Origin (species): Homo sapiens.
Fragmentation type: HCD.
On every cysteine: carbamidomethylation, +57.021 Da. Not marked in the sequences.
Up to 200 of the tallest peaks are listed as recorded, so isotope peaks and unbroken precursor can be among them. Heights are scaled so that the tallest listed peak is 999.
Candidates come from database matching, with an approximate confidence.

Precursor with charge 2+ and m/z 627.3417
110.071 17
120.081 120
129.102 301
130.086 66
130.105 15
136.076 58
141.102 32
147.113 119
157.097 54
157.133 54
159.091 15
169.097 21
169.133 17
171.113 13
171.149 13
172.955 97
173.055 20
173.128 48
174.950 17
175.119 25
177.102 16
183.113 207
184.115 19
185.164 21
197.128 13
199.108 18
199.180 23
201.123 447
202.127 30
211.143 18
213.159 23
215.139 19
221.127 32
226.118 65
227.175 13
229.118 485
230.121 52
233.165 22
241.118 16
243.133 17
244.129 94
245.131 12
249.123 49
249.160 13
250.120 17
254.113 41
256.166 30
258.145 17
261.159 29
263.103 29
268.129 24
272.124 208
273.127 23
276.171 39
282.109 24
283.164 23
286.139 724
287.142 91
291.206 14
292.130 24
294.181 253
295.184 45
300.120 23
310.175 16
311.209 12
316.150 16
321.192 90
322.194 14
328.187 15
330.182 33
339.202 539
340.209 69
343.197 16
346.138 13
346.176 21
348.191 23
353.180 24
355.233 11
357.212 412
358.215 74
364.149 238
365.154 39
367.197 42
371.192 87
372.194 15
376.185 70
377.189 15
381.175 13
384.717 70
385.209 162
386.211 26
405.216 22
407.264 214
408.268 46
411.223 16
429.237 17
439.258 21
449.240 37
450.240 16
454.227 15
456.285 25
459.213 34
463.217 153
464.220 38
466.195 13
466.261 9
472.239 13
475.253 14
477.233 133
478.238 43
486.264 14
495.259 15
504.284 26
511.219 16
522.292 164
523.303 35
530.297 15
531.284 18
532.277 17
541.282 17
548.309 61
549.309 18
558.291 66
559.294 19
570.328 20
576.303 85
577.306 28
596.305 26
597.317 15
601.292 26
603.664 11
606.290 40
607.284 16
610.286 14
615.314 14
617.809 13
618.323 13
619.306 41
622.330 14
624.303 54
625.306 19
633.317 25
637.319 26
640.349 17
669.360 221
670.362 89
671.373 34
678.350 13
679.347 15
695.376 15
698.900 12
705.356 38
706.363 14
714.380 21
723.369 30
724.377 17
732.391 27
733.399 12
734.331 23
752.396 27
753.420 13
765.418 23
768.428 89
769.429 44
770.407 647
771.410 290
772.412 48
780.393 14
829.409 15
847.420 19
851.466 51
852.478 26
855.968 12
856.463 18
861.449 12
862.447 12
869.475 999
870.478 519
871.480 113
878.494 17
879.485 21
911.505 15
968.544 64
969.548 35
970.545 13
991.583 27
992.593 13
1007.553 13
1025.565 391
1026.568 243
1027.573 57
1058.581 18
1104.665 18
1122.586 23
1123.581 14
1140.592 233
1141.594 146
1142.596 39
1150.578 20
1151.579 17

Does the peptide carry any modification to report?
None.

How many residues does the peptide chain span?
Residues: 11.

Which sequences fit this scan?
LDGVVTFDLFK [0.99]

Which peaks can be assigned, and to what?
mz,ion
120.08,imm(F)
129.10,y1-18
130.09,y1-17
130.11,y1-18 iso1
147.11,y1
157.10,int(GV)
173.06,int(DG)
201.12,a2
202.13,a2 iso1
221.13,int(TF-28)
229.12,b2
230.12,b2 iso1
233.17,int(LF-28)
249.12,int(TF)
256.17,int(GVV)
258.15,a3
261.16,int(LF)
263.10,int(FD)
268.13,b3-18
272.12,int(DGV)
273.13,int(DGV) iso1
276.17,y2-18
286.14,b3
287.14,b3 iso1
294.18,y2
295.18,y2 iso1
330.18,int(VTF-18)
346.14,int(TFD-18)
348.19,int(VTF)
357.21,a4
358.22,a4 iso1
364.15,int(TFD)
365.15,int(TFD) iso1
367.20,b4-18
371.19,int(DGVV)
372.19,int(DGVV) iso1
376.19,int(FDL)
377.19,int(FDL) iso1
385.21,b4
386.21,b4 iso1
407.26,y3
408.27,y3 iso1
463.22,int(VTFD)
464.22,int(VTFD) iso1
466.26,b5-18
477.23,int(TFDL)
478.24,int(TFDL) iso1
504.28,y4-18
522.29,y4
669.36,y5
670.36,y5 iso1
714.38,b7-18
732.39,b7
733.40,b7 iso1
752.40,y6-18
770.41,y6
771.41,y6 iso1
772.41,y6 iso2
829.41,b8-18
847.42,b8
851.47,y7-18
869.48,y7
870.48,y7 iso1
871.48,y7 iso2
968.54,y8
969.55,y8 iso1
970.55,y8 iso2
1007.55,y9-18
1025.57,y9
1026.57,y9 iso1
1027.57,y9 iso2
1122.59,y10-18
1123.58,y10-18 iso1
1140.59,y10
1141.59,y10 iso1
1142.60,y10 iso2

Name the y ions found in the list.
y1, y2, y3, y4, y5, y6, y7, y8, y9 and y10.